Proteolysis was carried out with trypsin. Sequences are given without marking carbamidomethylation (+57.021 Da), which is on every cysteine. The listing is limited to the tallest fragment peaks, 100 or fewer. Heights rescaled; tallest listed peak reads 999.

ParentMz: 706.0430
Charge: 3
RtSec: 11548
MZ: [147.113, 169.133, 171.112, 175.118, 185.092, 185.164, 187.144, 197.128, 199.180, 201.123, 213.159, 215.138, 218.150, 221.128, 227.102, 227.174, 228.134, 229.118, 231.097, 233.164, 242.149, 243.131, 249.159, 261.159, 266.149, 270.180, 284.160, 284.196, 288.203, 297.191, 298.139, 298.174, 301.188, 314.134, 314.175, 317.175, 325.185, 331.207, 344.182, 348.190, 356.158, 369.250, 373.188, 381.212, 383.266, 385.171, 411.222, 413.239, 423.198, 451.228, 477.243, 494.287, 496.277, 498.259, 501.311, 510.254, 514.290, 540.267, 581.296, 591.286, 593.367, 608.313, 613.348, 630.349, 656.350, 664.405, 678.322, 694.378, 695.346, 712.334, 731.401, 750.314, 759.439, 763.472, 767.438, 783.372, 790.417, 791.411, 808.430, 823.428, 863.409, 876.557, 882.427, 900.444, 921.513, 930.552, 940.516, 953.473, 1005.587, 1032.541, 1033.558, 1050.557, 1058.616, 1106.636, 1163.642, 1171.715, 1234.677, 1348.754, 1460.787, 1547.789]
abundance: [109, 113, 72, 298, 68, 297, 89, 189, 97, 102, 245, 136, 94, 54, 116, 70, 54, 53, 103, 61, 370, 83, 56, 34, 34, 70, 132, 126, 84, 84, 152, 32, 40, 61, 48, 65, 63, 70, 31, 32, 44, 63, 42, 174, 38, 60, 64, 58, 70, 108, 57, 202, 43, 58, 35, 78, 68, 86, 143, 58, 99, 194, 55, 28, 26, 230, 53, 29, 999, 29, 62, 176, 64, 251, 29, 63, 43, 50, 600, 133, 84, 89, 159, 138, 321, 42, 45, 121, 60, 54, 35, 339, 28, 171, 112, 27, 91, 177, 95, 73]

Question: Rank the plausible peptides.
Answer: AGLMPVSPEAIELLSNYGVR, near certain, 99%

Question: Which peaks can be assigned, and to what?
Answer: 175.12 = y1; 242.15 = b3; 266.15 = internal PVS-H2O; 284.16 = internal PVS; 298.14 = internal PEA; 314.13 = internal SPE; 331.21 = y3; 373.19 = b4; 381.21 = internal PVSP; 385.17 = internal SPEA; 411.22 = internal PEAI; 477.24 = y4-NH3; 510.25 = internal PVSPE; 540.27 = internal PEAIE; 581.30 = internal PVSPEA; 591.29 = y5-NH3; 608.31 = y5; 678.32 = y6-NH3; 695.35 = y6; 790.42 = y7-H2O; 808.43 = y7; 921.51 = y8; 953.47 = b10; 1032.54 = y9-H2O; 1050.56 = y9; 1163.64 = y10; 1234.68 = y11; 1547.79 = y14

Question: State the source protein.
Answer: Adducin related protein (G4V775), residues 216 to 235; the same sequence is also encoded elsewhere (other genes: 3).

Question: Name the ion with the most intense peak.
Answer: The annotation at m/z 695.346 is y6, which stands for the last 6 residues (SNYGVR), charge 1+.

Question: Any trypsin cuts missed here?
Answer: Missed cleavages: none.